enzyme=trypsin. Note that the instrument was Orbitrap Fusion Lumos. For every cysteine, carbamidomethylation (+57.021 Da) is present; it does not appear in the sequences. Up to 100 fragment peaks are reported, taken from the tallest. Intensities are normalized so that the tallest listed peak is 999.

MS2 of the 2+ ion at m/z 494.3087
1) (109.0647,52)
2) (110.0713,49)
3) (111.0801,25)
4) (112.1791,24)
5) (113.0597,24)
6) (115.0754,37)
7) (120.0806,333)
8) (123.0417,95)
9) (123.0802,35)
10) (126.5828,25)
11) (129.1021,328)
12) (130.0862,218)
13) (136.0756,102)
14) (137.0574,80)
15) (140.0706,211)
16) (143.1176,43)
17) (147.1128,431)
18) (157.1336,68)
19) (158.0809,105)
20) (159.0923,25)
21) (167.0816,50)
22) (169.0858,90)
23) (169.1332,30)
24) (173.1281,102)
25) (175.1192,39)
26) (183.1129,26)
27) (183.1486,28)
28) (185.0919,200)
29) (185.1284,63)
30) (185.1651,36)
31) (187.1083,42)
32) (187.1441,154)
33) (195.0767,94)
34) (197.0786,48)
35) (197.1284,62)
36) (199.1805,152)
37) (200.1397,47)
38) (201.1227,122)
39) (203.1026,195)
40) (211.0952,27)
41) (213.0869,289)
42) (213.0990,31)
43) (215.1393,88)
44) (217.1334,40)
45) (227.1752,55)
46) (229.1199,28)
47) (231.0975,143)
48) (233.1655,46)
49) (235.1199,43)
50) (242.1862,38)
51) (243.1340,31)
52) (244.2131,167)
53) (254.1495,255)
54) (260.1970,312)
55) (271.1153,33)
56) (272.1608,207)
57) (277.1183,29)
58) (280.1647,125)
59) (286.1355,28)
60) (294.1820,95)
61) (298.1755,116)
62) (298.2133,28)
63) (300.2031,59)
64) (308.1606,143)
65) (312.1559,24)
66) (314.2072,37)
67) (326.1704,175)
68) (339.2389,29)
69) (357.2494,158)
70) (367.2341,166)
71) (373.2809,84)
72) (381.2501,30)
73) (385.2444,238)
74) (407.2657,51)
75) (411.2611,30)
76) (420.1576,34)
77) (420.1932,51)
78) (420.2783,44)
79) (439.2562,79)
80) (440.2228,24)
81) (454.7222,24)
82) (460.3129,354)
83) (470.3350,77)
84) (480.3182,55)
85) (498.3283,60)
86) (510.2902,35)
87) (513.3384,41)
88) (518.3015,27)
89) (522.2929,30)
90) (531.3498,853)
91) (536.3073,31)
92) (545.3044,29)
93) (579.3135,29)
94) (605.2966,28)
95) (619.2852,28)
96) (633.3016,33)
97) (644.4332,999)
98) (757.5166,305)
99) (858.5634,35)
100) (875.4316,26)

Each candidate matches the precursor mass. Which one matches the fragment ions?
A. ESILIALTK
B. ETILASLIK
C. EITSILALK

ETILASLIK, labeled B. Number of matched b and y ions: 2 for A, 9 for B and 5 for C.

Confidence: very high, 99%
Interpreted peaks: 129.1021 y_1-H2O; 130.0862 y_1-NH3; 147.1128 y_1; 157.1336 internal-LA-CO; 173.1281 internal-SL-CO; 183.1129 internal-SL-H2O; 185.1284 internal-LA; 187.1441 internal-TI-CO; 197.1284 internal-TI-H2O; 199.1805 internal-IL-CO; 201.1227 internal-SL; 203.1026 a_2; 213.0869 b_2-H2O; 215.1393 internal-TI; 227.1752 internal-IL; 231.0975 b_2; 242.1862 y_2-H2O; 254.1495 internal-LAS-H2O; 260.1970 y_2; 272.1608 internal-LAS; 298.2133 internal-ILA; 314.2072 y_6-NH3^2; 326.1704 b_3-H2O; 373.2809 y_3; 385.2444 internal-ILAS; 439.2562 b_4-H2O; 460.3129 y_4; 510.2902 b_5-H2O; 513.3384 y_5-H2O; 531.3498 y_5; 644.4332 y_6; 757.5166 y_7; 858.5634 y_8